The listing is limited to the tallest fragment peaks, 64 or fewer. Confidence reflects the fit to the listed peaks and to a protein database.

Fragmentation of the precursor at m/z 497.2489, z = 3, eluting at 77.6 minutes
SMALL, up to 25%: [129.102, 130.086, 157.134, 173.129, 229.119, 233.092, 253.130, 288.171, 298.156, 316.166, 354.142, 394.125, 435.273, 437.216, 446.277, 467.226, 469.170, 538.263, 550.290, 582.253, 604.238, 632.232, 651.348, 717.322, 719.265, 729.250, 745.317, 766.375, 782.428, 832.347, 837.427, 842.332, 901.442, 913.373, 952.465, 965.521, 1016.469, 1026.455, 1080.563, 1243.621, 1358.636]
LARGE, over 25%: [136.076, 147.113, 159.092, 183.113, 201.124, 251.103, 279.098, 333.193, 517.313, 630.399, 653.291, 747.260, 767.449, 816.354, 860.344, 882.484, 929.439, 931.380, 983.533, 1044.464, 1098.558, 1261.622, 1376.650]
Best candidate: LDYDTDHIALWK
Match probability: 0.65
Lower-ranked matches: LDYDTDHIAIWK (prob. 0.30)
Mass alone cannot separate the I and L versions.
Assignments (first sequence): 129.102 = y1-18, 130.086 = y1-17, 136.076 = Y immonium, 147.113 = y1, 159.092 = W immonium, 201.124 = a2, 229.119 = b2, 251.103 = internal DY-28, 279.098 = internal DY, 316.166 = y2-17, 333.193 = y2, 354.142 = internal TDH, 394.125 = internal DYD, 435.273 = internal HIAL, 437.216 = internal DHIA, 446.277 = y3, 467.226 = internal TDHI, 469.170 = internal DTDH, 517.313 = y4, 630.399 = y5, 832.347 = a7, 842.332 = b7-18, 860.344 = b7, 882.484 = y7, 965.521 = y8-18, 983.533 = y8, 1016.469 = a9, 1026.455 = b9-18, 1044.464 = b9, 1098.558 = y9, 1243.621 = y10-18, 1261.622 = y10, 1358.636 = y11-18, 1376.650 = y11

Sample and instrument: Experimental condition: organism: Cuerna striata; material: spermatostyles (pooled from several males); extract: SDS-PAGE gel slice, in-gel tryptic digest; fraction: gel slice 3. The protein sample was treated with trypsin for digestion. MS instrument: Orbitrap Fusion Lumos.